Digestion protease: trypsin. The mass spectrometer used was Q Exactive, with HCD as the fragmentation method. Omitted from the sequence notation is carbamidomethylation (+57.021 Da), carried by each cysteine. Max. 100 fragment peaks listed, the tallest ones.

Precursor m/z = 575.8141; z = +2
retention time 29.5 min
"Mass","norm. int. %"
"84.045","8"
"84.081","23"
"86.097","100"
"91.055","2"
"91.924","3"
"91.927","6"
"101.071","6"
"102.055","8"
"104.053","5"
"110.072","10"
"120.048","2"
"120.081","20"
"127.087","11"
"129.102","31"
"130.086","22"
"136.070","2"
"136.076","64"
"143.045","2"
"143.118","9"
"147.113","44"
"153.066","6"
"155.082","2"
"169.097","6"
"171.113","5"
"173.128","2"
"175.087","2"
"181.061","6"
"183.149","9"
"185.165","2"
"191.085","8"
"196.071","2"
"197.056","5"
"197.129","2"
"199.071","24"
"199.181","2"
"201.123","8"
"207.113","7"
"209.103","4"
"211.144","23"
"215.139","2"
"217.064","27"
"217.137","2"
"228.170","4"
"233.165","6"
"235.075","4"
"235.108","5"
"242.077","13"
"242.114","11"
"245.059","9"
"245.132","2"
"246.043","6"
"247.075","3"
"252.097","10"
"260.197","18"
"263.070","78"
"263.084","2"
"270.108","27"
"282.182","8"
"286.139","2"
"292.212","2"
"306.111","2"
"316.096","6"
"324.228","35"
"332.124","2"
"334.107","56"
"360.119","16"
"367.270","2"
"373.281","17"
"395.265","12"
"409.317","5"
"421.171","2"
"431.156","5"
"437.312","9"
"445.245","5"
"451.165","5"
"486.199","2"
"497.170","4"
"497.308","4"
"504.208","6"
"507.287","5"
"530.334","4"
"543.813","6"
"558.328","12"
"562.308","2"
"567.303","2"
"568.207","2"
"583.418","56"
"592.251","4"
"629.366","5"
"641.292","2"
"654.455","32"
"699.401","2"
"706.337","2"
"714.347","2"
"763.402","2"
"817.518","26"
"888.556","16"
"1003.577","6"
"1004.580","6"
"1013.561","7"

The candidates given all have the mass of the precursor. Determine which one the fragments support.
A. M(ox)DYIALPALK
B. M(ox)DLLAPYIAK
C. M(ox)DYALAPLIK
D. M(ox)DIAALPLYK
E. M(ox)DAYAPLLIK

E = M(ox)DAYAPLLIK. Matched fragment ions of the b and y series: 5 for A, 4 for B, 8 for C, 4 for D and 13 for E.

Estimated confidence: 99%
Peaks accounted for: 147.113 y1; 260.197 y2; 373.281 y3; 583.418 y5; 292.212 y5++; 654.455 y6; 817.518 y7; 888.556 y8; 1003.577 y9; 263.070 b2; 334.107 b3; 497.170 b4; 568.207 b5; 129.102 y1-H2O; 130.086 y1-NH3; 199.071 b2-CH4SO; 245.059 b2-H2O; 270.108 b3-CH4SO; 316.096 b3-H2O; 504.208 b5-CH4SO; 714.347 b7-CH4SO; 120.048 a1; 235.075 a2; 306.111 a3; 543.813 p-CH4SO++; 567.303 p-NH3++; 169.097 int(AP); 183.149 int(PL-CO); 207.113 int(AY-CO); 211.144 int(PL); 235.108 int(AY); 282.182 int(APL); 324.228 int(PLL); 395.265 int(APLL); 421.171 int(DAYA); 437.312 int(PLLI); 445.245 int(YAPL); 84.081 imm(K-NH3); 86.097 imm(L/I); 104.053 imm(M); 136.076 imm(Y); 1004.580 y9 isotope